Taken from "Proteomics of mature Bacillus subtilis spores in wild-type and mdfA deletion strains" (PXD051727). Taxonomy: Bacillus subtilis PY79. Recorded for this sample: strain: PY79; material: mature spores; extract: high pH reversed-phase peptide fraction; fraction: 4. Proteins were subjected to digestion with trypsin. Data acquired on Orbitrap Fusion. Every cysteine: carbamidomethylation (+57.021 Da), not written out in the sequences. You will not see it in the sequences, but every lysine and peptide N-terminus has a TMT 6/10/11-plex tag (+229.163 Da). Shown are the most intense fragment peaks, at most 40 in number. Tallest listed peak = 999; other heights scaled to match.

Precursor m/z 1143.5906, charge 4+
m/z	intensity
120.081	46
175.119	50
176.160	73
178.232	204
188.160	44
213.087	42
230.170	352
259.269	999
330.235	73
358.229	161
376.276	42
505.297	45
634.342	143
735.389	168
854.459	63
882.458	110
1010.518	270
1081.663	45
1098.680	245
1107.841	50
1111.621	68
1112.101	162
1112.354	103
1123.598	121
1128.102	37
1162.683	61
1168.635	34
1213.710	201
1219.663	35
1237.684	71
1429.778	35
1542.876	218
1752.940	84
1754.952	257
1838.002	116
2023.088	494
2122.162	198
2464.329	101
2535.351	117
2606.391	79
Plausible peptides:
- QFETFQILNEKGEVVNEAAM(ox)PDLTDDQLKELM(ox)R: high, 90%
PTMs: oxidation on M20 and oxidation on M32; Elemental formula: C191[13C]12H327N46[15N]3O65S2; Calculated mass: 4570.3544 Da; Explained intensity: 63%; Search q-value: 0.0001
Peaks accounted for: Imm-F = 120.081; y1 = 175.119; whole tag = 230.170; a1 = 330.235; b1 = 358.229; b2 = 505.297; b3 = 634.342; b4 = 735.389; a5 = 854.459; b5 = 882.458; b6 = 1010.518; y7-CH4SO = 1098.680; b7 = 1123.598; y7 = 1162.683; y8-CH4SO = 1213.710; b8-NH3 = 1219.663; y10-CH4SO = 1429.778; y11-CH4SO = 1542.876; y13-CH4SO = 1754.952; b13 = 2023.088; b14 = 2122.162; b17 = 2464.329; b18 = 2535.351; b19 = 2606.391